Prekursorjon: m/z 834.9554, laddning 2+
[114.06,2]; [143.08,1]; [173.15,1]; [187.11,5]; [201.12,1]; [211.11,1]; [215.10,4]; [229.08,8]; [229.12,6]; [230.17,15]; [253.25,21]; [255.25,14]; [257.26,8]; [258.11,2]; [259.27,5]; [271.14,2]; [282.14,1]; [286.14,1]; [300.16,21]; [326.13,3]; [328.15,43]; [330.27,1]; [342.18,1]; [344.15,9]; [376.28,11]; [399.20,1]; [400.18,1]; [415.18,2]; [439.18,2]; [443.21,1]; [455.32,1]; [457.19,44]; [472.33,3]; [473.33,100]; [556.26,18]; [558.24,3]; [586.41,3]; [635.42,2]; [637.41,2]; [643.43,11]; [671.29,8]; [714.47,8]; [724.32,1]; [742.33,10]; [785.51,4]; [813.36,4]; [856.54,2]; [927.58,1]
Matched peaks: 114.06 b1 | 143.08 int. AA | 187.11 int. DV-CO | 201.12 int. VE-CO | 211.11 int. VE-H2O | 215.10 int. DV | 229.08 b2 | 229.12 int. VE | 230.17 tag ion | 258.11 int. DAA | 271.14 int. AAAG | 286.14 int. VDA | 300.16 a3 | 326.13 int. DVE-H2O | 328.15 b3 | 344.15 int. DVE | 376.28 y1 | 415.18 int. EVDA | 439.18 b4-H2O | 443.21 int. DVEV | 455.32 y2-H2O | 457.19 b4 | 473.33 y2 | 556.26 b5 | 586.41 y3 | 643.43 y4 | 671.29 b6 | 714.47 y5 | 724.32 b7-H2O | 742.33 b7 | 785.51 y6 | 813.36 b8 | 856.54 y7 | 927.58 y8
ID: [+42.0106]-ADVEVDAAAAAGIPK[+229.1629] (almost certain, 99%)
Chemical formula: C70[13C]4H122N17[15N]O25; Precursor error: +1.8 ppm; Explained intensity: 85%; Bonds covered: 14 of 14; Organism: Pisum sativum

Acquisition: Sample source (organism): Lathyrus oleraceus subsp. oleraceus. The sample: material: seed protein isolate. Proteolysis: trypsin. Measurements were performed with Q Exactive as the instrument.